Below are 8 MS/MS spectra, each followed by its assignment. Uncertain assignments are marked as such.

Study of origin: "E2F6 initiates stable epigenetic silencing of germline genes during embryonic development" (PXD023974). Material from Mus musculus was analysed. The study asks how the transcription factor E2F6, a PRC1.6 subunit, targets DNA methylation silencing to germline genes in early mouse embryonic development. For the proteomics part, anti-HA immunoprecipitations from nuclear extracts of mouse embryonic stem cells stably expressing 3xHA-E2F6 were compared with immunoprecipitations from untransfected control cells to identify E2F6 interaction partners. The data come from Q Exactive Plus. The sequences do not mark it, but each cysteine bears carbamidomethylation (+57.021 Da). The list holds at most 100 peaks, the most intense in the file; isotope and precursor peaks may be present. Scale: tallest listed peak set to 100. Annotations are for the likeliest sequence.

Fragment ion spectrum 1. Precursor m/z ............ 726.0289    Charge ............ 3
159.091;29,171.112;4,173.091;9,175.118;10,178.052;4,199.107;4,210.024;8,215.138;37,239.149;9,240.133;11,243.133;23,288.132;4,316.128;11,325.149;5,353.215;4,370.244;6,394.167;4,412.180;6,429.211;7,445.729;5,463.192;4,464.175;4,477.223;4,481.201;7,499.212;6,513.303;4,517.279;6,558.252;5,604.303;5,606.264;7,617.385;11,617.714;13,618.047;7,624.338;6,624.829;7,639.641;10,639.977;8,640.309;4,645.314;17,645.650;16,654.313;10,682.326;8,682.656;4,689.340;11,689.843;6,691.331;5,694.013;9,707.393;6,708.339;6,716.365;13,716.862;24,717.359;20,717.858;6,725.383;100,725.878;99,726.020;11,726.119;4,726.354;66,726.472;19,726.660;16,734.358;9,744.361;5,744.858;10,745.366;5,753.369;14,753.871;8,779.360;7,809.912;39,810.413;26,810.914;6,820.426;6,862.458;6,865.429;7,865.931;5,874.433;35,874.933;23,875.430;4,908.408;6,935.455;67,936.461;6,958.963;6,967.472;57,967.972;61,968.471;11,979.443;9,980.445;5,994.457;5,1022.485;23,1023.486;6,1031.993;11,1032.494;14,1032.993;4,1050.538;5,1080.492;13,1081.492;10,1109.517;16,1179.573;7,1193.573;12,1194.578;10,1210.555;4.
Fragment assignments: y1 at 175.118, y4 at 477.223, y5 at 606.264, y6 at 734.358, y7 at 862.458, y11^2 at 689.340, y12^2 at 753.369, y13^2 at 809.912, y14^2 at 874.433, y15^2 at 967.472, y15^3 at 645.314, y16^2 at 1031.993, b2 at 243.133, b3 at 429.211, b4 at 558.252, y12-18^2 at 744.361, y12-17^2 at 744.858, y14-18^2 at 865.429, y15-17^2 at 958.963, a2 at 215.138, p^3 at 726.020, internal EW-28 at 288.132, internal EW at 316.128, Imm-W at 159.091, y15^3 iso1 at 645.650, y11^2 iso1 at 689.843, y12-17^2 iso1 at 745.366, y12^2 iso1 at 753.871, y13^2 iso1 at 810.413, y13^2 iso2 at 810.914, y14-18^2 iso1 at 865.931, y14^2 iso1 at 874.933, y14^2 iso2 at 875.430, y15^2 iso1 at 967.972, y15^2 iso2 at 968.471, y16^2 iso1 at 1032.494, y16^2 iso2 at 1032.993
Call: LEWELQEEEKKKECAAR (99%)
Protein: Pre-mRNA-splicing factor SYF2 (Syf2, Q9D198); Organism: Mus musculus; Measured neutral mass: 2175.065 Da

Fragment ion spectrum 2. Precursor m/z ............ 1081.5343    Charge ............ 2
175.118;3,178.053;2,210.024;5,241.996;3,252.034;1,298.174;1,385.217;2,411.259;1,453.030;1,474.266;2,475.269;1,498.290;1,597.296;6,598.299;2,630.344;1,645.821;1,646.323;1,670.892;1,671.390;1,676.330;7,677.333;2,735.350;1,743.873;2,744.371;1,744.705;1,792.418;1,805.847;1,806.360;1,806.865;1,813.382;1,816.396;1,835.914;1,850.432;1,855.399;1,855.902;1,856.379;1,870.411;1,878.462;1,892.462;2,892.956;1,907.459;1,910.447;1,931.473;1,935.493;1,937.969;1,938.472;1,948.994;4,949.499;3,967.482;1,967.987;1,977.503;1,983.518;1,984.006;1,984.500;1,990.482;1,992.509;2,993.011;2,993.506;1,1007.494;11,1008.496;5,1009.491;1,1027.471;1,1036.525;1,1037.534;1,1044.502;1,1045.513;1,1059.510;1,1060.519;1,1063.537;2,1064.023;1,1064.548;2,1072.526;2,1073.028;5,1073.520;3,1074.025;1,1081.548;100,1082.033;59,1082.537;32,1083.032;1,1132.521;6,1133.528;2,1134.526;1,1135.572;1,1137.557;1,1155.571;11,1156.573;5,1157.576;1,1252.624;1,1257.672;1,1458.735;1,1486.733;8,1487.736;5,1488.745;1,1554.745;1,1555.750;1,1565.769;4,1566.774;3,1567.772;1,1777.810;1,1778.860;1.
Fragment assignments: y6 at 676.330, y7 at 813.382, y8 at 910.447, y9 at 1007.494, y10 at 1135.572, y14 at 1565.769, y17^2 at 967.482, b3 at 385.217, b5 at 597.296, b9 at 1027.471, b10 at 1155.571, b11 at 1252.624, b13 at 1486.733, b13^2 at 743.873, b15^2 at 835.914, b16^2 at 892.462, b17^2 at 948.994, b18^2 at 992.509, b10-18 at 1137.557, b13-17^2 at 735.350, b18-18^2 at 983.518, b18-17^2 at 984.006, a13 at 1458.735, p-18^2 at 1072.526, p-17^2 at 1073.028, internal PSL at 298.174, internal PSLL at 411.259, internal PSLLS at 498.290, b5 iso1 at 598.299, y6 iso1 at 677.333, b13^2 iso1 at 744.371, b16^2 iso1 at 892.956, b17^2 iso1 at 949.499, y17^2 iso1 at 967.987, b18-17^2 iso1 at 984.500, b18^2 iso1 at 993.011, b18^2 iso2 at 993.506, y9 iso1 at 1008.496, y9 iso2 at 1009.491, p-17^2 iso1 at 1073.520, p-17^2 iso2 at 1074.025, b10 iso1 at 1156.573, b10 iso2 at 1157.576, b13 iso1 at 1487.736, b13 iso2 at 1488.745, y14 iso1 at 1566.774, y14 iso2 at 1567.772
Call: VERPDSQTNKPPHPSLLSC (99%)
Protein: ATPase family AAA domain-containing protein 3A (Atad3a, Q925I1); Organism: Mus musculus; Measured neutral mass: 2161.054 Da

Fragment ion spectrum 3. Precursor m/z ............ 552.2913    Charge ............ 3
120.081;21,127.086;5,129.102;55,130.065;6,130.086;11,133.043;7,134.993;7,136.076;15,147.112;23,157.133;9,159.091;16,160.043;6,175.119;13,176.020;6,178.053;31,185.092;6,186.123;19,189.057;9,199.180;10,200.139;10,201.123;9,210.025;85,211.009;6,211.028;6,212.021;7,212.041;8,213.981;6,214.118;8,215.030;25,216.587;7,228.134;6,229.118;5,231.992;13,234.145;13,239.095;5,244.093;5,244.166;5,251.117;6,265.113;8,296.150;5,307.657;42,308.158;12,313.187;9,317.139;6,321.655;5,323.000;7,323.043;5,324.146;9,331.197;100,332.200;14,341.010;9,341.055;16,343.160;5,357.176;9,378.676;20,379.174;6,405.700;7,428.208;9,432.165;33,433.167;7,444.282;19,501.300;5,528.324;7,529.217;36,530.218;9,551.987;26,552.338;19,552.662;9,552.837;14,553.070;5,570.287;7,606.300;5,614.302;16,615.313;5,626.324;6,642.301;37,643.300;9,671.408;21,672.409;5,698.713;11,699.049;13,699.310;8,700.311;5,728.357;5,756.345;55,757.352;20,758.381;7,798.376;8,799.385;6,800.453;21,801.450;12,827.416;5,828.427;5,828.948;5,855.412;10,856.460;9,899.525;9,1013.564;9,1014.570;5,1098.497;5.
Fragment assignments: y1 at 147.112, y2 at 234.145, y3 at 331.197, y4 at 444.282, y6 at 671.408, y7 at 800.453, y8 at 899.525, y9 at 1013.564, b2 at 317.139, b3 at 432.165, b3^2 at 216.587, b4 at 529.217, b4^2 at 265.113, b5 at 642.301, b5^2 at 321.655, b6 at 756.345, b6^2 at 378.676, b7 at 855.412, b7^2 at 428.208, b9 at 1098.497, b10^2 at 606.300, y1-18 at 129.102, y1-17 at 130.086, y3-18 at 313.187, a1 at 133.043, a5 at 614.302, a6 at 728.357, a7 at 827.416, internal PS at 185.092, internal NV-28 at 186.123, internal IN-28 at 200.139, internal VE-28 at 201.123, internal NV at 214.118, internal IN at 228.134, internal VE at 229.118, internal EN at 244.093, internal NVE at 343.160, internal ENL at 357.176, y3 iso1 at 332.200, b6^2 iso1 at 379.174, b3 iso1 at 433.167, b4 iso1 at 530.218, a5 iso1 at 615.313, b5 iso1 at 643.300, y6 iso1 at 672.409, b6 iso1 at 757.352, y7 iso1 at 801.450, a7 iso1 at 828.427, y9 iso1 at 1014.570
Call: CRDPINVENLLPSK (99%)
Protein: Transcription factor E2F6 (E2f6, O54917); Organism: Mus musculus; Measured neutral mass: 1653.852 Da

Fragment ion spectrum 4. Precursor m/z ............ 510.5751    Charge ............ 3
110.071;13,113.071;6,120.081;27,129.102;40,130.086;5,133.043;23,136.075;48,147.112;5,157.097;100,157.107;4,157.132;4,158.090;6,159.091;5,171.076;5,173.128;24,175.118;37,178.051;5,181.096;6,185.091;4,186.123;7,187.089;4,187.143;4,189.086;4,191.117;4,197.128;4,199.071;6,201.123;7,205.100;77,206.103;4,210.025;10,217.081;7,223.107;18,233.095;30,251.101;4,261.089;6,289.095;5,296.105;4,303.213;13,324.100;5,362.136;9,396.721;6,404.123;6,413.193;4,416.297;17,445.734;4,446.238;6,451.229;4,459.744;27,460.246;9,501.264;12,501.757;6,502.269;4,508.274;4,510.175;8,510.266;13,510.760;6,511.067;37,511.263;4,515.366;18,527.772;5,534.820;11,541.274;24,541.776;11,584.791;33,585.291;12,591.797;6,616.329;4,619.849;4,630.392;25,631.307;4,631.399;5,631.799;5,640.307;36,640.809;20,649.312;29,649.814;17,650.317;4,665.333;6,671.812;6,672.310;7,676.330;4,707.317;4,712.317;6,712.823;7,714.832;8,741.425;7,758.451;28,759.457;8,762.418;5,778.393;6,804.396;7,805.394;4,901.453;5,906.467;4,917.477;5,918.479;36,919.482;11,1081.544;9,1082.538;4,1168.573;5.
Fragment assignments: y1 at 175.118, y2 at 303.213, y3 at 416.297, y4 at 515.366, y5 at 630.392, y6 at 758.451, y7 at 918.479, y7^2 at 459.744, y8 at 1081.544, y8^2 at 541.274, y9 at 1168.573, y9^2 at 584.791, y10^2 at 649.312, y11^2 at 714.832, b2 at 233.095, b3 at 362.136, y1-18 at 157.107, y1-17 at 158.090, y6-17 at 741.425, y7-17 at 901.453, y7-17^2 at 451.229, y10-18^2 at 640.307, a2 at 205.100, internal ES-28 at 189.086, internal ES-18 at 199.071, internal ES at 217.081, internal SY-28 at 223.107, internal SY at 251.101, internal ME at 261.089, internal CQ at 289.095, internal YC-28 at 296.105, internal YC at 324.100, internal CQD at 404.123, Imm-C(cam) at 133.043, Imm-Y at 136.075, a2 iso1 at 206.103, y7^2 iso1 at 460.246, y8^2 iso1 at 541.776, y9^2 iso1 at 585.291, y5 iso1 at 631.399, y10-18^2 iso1 at 640.809, y10^2 iso1 at 649.814, y10^2 iso2 at 650.317, y6 iso1 at 759.457, y7 iso1 at 919.482, y8 iso1 at 1082.538
Call: TMESYCQDVLKR (99%)
Protein: Guanine nucleotide-binding protein-like 3-like protein (Gnl3l, Q6PGG6); Organism: Mus musculus; Measured neutral mass: 1528.703 Da

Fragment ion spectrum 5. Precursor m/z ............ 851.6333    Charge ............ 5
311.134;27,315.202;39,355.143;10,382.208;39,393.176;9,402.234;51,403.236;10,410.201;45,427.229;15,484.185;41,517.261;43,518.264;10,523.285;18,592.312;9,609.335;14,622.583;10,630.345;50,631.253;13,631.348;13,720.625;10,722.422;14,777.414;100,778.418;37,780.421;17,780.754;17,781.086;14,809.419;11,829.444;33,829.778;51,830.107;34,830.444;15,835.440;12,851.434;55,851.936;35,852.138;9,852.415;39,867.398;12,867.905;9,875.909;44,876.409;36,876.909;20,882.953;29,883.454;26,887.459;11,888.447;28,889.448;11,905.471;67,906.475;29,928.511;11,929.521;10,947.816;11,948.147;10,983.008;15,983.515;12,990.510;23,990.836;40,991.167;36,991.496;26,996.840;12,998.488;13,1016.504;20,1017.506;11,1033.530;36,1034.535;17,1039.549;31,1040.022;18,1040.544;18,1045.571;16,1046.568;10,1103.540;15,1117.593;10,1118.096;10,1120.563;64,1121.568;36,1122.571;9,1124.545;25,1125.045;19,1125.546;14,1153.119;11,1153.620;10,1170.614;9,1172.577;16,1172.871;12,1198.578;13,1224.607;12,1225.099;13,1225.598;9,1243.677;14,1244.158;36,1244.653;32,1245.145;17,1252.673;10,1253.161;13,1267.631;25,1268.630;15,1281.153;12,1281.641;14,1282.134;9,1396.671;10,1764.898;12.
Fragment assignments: -
Call: no confident match
Measured neutral mass: 4253.130 Da

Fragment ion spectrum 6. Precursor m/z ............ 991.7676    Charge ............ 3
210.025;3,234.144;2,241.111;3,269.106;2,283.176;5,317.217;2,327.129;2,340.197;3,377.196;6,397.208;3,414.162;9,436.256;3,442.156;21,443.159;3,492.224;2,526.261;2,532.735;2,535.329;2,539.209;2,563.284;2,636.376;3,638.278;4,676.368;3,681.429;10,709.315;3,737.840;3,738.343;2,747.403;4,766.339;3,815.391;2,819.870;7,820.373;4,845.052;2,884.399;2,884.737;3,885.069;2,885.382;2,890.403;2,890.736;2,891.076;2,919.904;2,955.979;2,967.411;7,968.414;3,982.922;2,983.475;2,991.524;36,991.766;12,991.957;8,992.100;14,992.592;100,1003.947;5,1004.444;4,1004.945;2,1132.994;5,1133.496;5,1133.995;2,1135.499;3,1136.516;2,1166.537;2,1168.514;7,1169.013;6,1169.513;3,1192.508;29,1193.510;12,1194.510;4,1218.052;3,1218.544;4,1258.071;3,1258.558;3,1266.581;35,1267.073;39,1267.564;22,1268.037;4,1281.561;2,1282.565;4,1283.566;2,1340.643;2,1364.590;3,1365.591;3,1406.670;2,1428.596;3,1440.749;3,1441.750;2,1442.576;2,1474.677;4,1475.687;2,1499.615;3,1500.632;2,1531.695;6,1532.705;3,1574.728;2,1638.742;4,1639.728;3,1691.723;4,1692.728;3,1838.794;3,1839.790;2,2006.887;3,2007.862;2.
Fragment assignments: y3 at 377.196, y4 at 492.224, y10 at 1192.508, y13 at 1474.677, y13^2 at 737.840, y14 at 1531.695, y15 at 1691.723, y16 at 1838.794, y16^2 at 919.904, y18 at 2006.887, y18^2 at 1003.947, y21^2 at 1132.994, y22^2 at 1168.514, y23^2 at 1218.052, y24^2 at 1266.581, y25^3 at 890.403, b3 at 442.156, b4 at 539.209, b5 at 638.278, b6 at 709.315, b7 at 766.339, b9 at 967.411, b10^2 at 532.735, b11 at 1135.499, b12 at 1282.565, b14 at 1499.615, y24-17^2 at 1258.071, a3 at 414.162, a7 at 738.343, p^3 at 991.766, internal MH-28 at 241.111, internal MH at 269.106, internal PGK at 283.176, internal GPGK at 340.197, internal PVAGSN at 526.261, b3 iso1 at 443.159, y25^3 iso1 at 890.736, y25^3 iso2 at 891.076, b9 iso1 at 968.414, p^3 iso1 at 992.100, y18^2 iso1 at 1004.444, y18^2 iso2 at 1004.945, y21^2 iso1 at 1133.496, y21^2 iso2 at 1133.995, b11 iso1 at 1136.516, y22^2 iso1 at 1169.013, y22^2 iso2 at 1169.513, y10 iso1 at 1193.510, y10 iso2 at 1194.510, y23^2 iso1 at 1218.544, y24-17^2 iso1 at 1258.558, y24^2 iso1 at 1267.073, y24^2 iso2 at 1267.564, b12 iso1 at 1283.566, y13 iso1 at 1475.687, b14 iso1 at 1500.632, y14 iso1 at 1532.705, y15 iso1 at 1692.728, y16 iso1 at 1839.790, y18 iso1 at 2007.862
Call: [Acetyl]-MMHPVAGSNPAFCGPGKPSCLNEDAMR (99%)
Protein: UPF0461 protein C5orf24 homolog (Q80X32); Organism: Mus musculus; Measured neutral mass: 2972.281 Da

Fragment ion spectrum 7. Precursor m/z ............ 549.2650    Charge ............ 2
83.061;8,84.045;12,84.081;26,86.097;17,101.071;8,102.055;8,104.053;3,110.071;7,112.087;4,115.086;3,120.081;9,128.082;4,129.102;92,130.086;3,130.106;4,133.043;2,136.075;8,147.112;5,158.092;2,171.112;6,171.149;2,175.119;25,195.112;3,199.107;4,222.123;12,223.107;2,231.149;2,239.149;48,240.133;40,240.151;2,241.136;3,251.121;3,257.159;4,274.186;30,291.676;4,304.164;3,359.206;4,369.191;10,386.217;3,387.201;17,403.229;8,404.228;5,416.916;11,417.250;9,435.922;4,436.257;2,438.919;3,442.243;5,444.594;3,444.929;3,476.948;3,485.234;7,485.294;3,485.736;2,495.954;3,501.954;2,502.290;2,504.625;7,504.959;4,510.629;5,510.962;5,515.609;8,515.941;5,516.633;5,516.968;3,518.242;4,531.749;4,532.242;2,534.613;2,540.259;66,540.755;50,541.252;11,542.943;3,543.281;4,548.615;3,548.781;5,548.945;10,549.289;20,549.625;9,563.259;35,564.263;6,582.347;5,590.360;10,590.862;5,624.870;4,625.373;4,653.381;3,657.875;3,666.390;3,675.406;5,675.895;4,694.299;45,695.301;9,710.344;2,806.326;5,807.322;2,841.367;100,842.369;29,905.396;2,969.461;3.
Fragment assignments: y1 at 175.119, y2 at 274.186, y3 at 403.229, y4 at 563.259, y5 at 694.299, y6 at 841.367, y7 at 969.461, y7^2 at 485.234, b2 at 257.159, y1-17 at 158.092, b2-18 at 239.149, b2-17 at 240.133, b3-18 at 386.217, b3-17 at 387.201, b4-17 at 518.242, b6-18 at 806.326, b7-18 at 905.396, a1 at 101.071, p-18^2 at 540.259, Imm-E-18 at 84.045, Imm-K-17 at 84.081, Imm-E at 102.055, Imm-M at 104.053, Imm-R-17 at 112.087, Imm-F at 120.081, Imm-C(cam) at 133.043, b2-18 iso1 at 240.151, b2-17 iso1 at 241.136, y3 iso1 at 404.228, y7^2 iso1 at 485.736, p-18^2 iso1 at 540.755, p-18^2 iso2 at 541.252, y4 iso1 at 564.263, y5 iso1 at 695.301, b6-18 iso1 at 807.322, y6 iso1 at 842.369
Call: QKFMCEVR (99%)
Protein: ATP-dependent RNA helicase A (Dhx9, O70133); Organism: Mus musculus; Measured neutral mass: 1096.515 Da

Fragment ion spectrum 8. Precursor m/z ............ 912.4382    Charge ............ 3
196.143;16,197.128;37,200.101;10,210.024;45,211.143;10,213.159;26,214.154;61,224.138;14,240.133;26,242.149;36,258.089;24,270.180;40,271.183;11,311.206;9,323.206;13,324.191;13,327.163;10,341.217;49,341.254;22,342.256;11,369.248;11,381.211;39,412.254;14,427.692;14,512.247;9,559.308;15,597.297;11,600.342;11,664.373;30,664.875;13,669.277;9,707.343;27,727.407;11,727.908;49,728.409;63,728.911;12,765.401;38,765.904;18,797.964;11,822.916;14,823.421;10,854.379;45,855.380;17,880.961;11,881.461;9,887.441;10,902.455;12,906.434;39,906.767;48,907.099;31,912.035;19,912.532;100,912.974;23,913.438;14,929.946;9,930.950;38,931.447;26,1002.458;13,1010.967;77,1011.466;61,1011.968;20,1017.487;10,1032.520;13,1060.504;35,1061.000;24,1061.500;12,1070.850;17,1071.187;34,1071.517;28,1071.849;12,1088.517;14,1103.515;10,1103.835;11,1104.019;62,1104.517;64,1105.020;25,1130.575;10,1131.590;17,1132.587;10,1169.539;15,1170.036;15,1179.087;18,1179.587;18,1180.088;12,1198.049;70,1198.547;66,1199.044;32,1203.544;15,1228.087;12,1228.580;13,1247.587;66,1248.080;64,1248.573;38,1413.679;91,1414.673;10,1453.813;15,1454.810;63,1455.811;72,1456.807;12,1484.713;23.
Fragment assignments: y5 at 600.342, y12^2 at 664.373, y14^2 at 765.401, y15^2 at 822.916, y16^2 at 887.441, y17^2 at 930.950, y18^2 at 1010.967, y19^2 at 1060.504, y20^2 at 1104.019, y21^2 at 1169.539, y22^2 at 1198.049, y23^2 at 1247.587, b2 at 242.149, b3 at 341.217, y18-17^2 at 1002.458, b2-18 at 224.138, b3-18 at 323.206, b3-17 at 324.191, b4-17 at 381.211, b5-17 at 512.247, a2 at 214.154, p-18^3 at 906.434, internal IVG at 270.180, internal IVG iso1 at 271.183, y12^2 iso1 at 664.875, y14^2 iso1 at 765.904, y15^2 iso1 at 823.421, p-18^3 iso1 at 906.767, p-18^3 iso2 at 907.099, y17^2 iso1 at 931.447, y18^2 iso1 at 1011.466, y18^2 iso2 at 1011.968, y19^2 iso1 at 1061.000, y19^2 iso2 at 1061.500, y20^2 iso1 at 1104.517, y20^2 iso2 at 1105.020, y21^2 iso1 at 1170.036, y22^2 iso1 at 1198.547, y22^2 iso2 at 1199.044, y23^2 iso1 at 1248.080, y23^2 iso2 at 1248.573
Call: QIVGMSVCSEDSDATQLSARPLSQR (99%)
Protein: Deoxynucleotidyltransferase terminal-interacting protein 2 (Dnttip2, Q8R2M2); Organism: Mus musculus; Measured neutral mass: 2734.293 Da